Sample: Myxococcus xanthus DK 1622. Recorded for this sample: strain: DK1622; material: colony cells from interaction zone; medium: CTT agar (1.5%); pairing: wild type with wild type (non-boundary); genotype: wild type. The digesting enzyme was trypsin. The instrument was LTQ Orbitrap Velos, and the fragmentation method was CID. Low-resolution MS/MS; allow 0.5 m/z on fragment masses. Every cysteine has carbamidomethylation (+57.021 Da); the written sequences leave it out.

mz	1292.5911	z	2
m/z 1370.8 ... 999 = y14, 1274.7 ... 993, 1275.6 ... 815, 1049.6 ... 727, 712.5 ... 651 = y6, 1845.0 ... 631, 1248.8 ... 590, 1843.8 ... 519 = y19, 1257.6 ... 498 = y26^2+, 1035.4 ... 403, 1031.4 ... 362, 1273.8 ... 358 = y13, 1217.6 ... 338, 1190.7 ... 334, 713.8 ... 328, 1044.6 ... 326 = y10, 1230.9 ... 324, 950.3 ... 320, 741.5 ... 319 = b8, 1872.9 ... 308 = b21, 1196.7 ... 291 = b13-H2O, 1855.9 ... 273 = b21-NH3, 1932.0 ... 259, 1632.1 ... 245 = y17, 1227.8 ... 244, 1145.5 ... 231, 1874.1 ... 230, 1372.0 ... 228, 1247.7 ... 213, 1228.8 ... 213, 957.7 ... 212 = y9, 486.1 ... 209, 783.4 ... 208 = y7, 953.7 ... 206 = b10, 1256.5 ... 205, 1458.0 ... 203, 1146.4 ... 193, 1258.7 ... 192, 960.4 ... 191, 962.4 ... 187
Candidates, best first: {"APPESATSPDSSSPASASSSAPEPLEK": 0.90}
Monoisotopic mass: 2583.1824 Da
Share of listed intensity explained: 37%
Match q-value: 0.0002
Protein: Uncharacterized protein (MXAN_4293, Q1D4F5)
Measured neutral mass: 2583.168 Da